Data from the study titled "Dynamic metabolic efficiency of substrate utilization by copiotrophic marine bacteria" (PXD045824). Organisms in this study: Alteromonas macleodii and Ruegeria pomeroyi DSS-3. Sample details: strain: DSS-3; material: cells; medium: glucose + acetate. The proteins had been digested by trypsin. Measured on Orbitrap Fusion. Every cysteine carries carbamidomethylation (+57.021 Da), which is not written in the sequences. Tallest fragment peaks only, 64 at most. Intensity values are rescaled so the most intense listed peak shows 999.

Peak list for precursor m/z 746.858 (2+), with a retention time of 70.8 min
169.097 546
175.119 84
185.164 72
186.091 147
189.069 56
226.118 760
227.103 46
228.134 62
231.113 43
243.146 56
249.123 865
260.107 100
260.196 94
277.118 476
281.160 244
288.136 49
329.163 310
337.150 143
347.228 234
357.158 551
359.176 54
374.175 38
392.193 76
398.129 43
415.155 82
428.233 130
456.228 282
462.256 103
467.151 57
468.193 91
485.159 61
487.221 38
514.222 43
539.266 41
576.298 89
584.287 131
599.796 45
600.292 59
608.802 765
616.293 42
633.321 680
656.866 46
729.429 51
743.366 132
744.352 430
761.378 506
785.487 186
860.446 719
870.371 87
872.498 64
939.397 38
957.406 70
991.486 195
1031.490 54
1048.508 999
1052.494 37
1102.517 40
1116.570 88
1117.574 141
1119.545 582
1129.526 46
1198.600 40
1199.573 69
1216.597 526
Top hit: FEPAGMVQGNDSIK, probability 99%
Mods: none; Share of listed intensity explained: 80%; Backbone bonds with an ion: 11 of 13; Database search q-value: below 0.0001; Protein match: Vitamin B12-dependent ribonucleotide reductase (nrdJ, Q5LRJ1); Measured neutral mass: 1491.701 Da; Stretches of unproven order: F1-E2, I13-K14
Identified fragments:
mz,ion
1048.508,y10
249.123,a2
608.802,y12++
226.118,int PAG
860.446,y8
633.321,y6
1119.545,y11
357.158,int PAGM
169.097,int PA
1216.597,y12
761.378,y7
277.118,b2
744.352,y7-NH3
456.228,int PAGMV
347.228,y3
991.486,y9
743.366,y7-H2O
584.287,int PAGMVQ
462.256,y4
260.107,int AGM
260.196,y2
576.298,y5
415.155,int QGND
1199.573,y12-NH3
228.134,int VQ
600.292,y12-NH3++
189.069,int GM
359.176,int MVQ
1031.490,y10-NH3
288.136,int GMV
227.103,int EP
599.796,y12-H2O++
616.293,y6-NH3
1102.517,y11-NH3
374.175,b3